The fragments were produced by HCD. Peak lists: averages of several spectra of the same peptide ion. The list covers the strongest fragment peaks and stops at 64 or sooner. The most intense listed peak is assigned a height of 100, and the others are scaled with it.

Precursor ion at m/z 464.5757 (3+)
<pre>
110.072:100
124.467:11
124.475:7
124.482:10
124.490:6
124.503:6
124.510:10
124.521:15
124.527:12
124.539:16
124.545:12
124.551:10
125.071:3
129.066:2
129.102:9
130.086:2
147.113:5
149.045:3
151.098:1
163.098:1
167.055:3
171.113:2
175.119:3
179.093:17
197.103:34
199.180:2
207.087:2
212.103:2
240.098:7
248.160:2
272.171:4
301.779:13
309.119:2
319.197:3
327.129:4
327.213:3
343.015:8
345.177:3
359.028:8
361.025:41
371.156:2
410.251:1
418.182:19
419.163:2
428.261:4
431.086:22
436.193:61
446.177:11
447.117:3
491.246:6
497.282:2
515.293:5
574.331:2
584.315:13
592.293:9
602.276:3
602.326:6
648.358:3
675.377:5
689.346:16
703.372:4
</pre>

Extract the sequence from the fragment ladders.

The precursor at m/z 464.5757, charge 3+, has a neutral mass of 1390.705 Da.

y series, read from the C-terminus, starting from water plus a proton (19.018):
y1 147.113: +128.095 = K
y2 248.160: +101.047 = T
y3 319.197: +71.037 = A
y5 491.246: +172.049 = tentatively D + G, order unknown
y6 592.293: +101.047 = T
y7 689.346: +97.053 = P
From the last y ion up to MH+: 702.37 = an unread stretch

b fragments, read from the N-terminus, starting with one proton (1.007):
b? 327.213: +326.206 = an unread stretch
b? 428.261: +101.048 = T
b? 515.293: +87.032 = S
b? 602.326: +87.033 = S
b? 703.372: +101.046 = T

Together the steps give <gap 326.206>TSSTPT<gap 172.049>ATK, with each open stretch written as its mass.

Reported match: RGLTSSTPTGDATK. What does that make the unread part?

- RGL: calculated 326.207, observed 326.206
- GD: calculated 172.048, observed 172.049
Whole peptide: calculated 1390.705 Da, measured 1390.705.

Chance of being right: 0.99
Annotated peaks: [(129.102, "y1-H2O"), (130.086, "y1-NH3"), (147.113, "y1"), (151.098, "y3-H2O 2+"), (197.103, "b2-NH3"), (248.160, "y2"), (319.197, "y3"), (327.213, "b3"), (345.177, "y7 2+"), (371.156, "PTGD internal"), (410.251, "b4-H2O"), (428.261, "b4"), (491.246, "y5"), (497.282, "b5-H2O"), (515.293, "b5"), (574.331, "a6"), (584.315, "b6-H2O"), (592.293, "y6"), (602.326, "b6"), (675.377, "a7"), (689.346, "y7"), (703.372, "b7")]